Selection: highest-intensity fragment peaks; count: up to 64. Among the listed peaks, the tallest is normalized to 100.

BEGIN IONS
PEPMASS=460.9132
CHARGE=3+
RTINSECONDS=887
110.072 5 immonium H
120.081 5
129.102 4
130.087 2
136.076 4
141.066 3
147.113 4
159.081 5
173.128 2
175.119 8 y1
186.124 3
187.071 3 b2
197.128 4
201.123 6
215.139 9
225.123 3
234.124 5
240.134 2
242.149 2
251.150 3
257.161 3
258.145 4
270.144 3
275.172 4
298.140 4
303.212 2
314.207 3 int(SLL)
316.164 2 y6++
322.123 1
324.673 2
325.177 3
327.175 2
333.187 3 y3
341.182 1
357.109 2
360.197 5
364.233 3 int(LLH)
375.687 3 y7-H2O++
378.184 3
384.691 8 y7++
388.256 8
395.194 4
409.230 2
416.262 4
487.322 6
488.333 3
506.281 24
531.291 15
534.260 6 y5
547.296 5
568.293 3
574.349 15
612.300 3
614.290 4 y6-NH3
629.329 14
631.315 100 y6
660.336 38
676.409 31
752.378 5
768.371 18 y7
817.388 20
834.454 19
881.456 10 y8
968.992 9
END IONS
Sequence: ADSLLLHPSNASR [high]
Molecular formula: C58H97N19O20 | Monoisotopic mass: 1379.7157 Da | Precursor error: +1.5 ppm | Explained intensity: 35% | Bond coverage: 7 of 12 | Stretches of unproven order: A1-D2, S3-L5, S9-N10, A11-S12

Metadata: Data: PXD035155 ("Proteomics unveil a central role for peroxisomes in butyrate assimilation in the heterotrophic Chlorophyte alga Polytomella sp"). Sample source (organism): Polytomella sp. SAG 198.80. Sample details: strain: SAG 198.80; material: cells; medium: HBP medium with butyrate (1 gC/L); time: exponential growth phase. Peptides were produced with trypsin as the protease. These spectra were measured on Q Exactive HF.